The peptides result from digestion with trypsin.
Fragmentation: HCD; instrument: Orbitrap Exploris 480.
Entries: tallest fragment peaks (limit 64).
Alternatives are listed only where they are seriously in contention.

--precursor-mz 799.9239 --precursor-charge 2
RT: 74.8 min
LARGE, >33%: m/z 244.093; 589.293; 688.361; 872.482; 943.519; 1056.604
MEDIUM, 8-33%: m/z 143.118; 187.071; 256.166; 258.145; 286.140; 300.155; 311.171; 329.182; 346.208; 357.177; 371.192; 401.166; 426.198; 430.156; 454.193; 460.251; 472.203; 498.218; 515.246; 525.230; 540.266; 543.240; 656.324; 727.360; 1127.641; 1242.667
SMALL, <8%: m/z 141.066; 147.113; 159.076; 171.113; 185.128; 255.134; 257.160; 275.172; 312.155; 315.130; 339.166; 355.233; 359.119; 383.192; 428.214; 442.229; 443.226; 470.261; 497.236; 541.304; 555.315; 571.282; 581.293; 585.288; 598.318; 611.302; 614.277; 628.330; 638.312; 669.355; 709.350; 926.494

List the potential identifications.
ADGLDALAALVENAQK
How sure: almost certain

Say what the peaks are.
[(143.118, "int GL-CO"), (147.113, "y1"), (159.076, "a2"), (171.113, "int GL"), (185.128, "int AL"), (187.071, "b2"), (244.093, "b3"), (256.166, "int ALA"), (257.160, "y2-H2O"), (258.145, "y2-NH3"), (275.172, "y2"), (286.140, "int DGL"), (300.155, "int LDA"), (315.130, "int ENA"), (329.182, "y3-NH3"), (339.166, "b4-H2O"), (346.208, "y3"), (355.233, "int AALV"), (357.177, "b4"), (371.192, "int DALA"), (401.166, "int DGLD"), (443.226, "y4-NH3"), (454.193, "b5-H2O"), (460.251, "y4"), (472.203, "b5"), (515.246, "a6"), (525.230, "b6-H2O"), (543.240, "b6"), (555.315, "y11-H2O++"), (571.282, "y5-H2O"), (589.293, "y5"), (628.330, "a7"), (638.312, "b7-H2O"), (656.324, "b7"), (688.361, "y6"), (709.350, "b8-H2O"), (727.360, "b8"), (872.482, "y8"), (926.494, "y9-NH3"), (943.519, "y9"), (1056.604, "y10"), (1127.641, "y11"), (1242.667, "y12")]

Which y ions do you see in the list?
y1, y2, y3, y4, y5, y6, y8, y9, y10, y11 and y12.

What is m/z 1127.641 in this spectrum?
m/z: 1127.641 | Ion: y11 | Description: the last 11 residues (ALAALVENAQK), charge 1+